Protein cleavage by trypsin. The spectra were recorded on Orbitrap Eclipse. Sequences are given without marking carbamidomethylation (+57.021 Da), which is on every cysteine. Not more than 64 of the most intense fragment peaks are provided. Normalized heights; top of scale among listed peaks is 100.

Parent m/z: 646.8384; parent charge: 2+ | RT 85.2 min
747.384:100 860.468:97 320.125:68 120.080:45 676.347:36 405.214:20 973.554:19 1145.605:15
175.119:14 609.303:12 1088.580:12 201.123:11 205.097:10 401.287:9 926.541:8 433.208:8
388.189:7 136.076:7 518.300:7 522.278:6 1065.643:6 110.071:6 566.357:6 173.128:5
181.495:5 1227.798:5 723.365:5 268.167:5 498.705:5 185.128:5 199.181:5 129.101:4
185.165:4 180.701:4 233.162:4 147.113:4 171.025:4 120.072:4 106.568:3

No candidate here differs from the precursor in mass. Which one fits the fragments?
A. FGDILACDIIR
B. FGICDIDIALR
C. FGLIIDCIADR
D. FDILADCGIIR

Selected: A, FGDILACDIIR. The counts of b and y ions that match are 11 for A, 4 for B, 4 for C and 3 for D.

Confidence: 0.99
Fragment ions:
| m/z | ion |
|---|---|
| 747.384 | y6 |
| 860.468 | y7 |
| 320.125 | b3 |
| 120.080 | F immonium |
| 676.347 | y5 |
| 405.214 | a4 |
| 973.554 | y8 |
| 1145.605 | y10 |
| 175.119 | y1 |
| 1088.580 | y9 |
| 205.097 | b2 |
| 401.287 | y3 |
| 433.208 | b4 |
| 185.128 | internal-LA |